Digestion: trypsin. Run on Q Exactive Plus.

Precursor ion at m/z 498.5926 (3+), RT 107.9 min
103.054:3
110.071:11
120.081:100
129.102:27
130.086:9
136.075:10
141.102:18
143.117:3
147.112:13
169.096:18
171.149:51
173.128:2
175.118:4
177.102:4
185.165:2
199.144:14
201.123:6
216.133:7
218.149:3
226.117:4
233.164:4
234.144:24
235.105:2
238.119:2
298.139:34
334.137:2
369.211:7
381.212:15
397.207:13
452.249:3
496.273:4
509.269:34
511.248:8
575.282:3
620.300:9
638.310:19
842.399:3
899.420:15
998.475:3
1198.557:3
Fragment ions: imm F at 120.081, y1-H2O at 129.102, y1-NH3 at 130.086, internal PA-CO at 141.102, y1 at 147.112, internal PA at 169.096, a2 at 171.149, b2 at 199.144, y2-H2O at 216.133, y2 at 234.144, internal FS at 235.105, internal PAE at 298.139, internal GFE at 334.137, y3 at 381.212, internal VPAE at 397.207, y4 at 452.249, b5 at 496.273, y5 at 509.269, internal PAEVGG at 511.248, y6-H2O at 620.300, y6 at 638.310, y8 at 842.399, y9 at 899.420, y12 at 1198.557
Peptide matches: {"VVPAEVGGFEGAFSK": "high, 99%"}
Molecular formula: C69H104N16O21
Monoisotopic mass: 1492.7562 Da
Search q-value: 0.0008
Protein match: Elongation factor 1-alpha (PBANKA_1133300, A0A077XDU3)
Position in protein: 115-129
Measured neutral mass: 1492.756 Da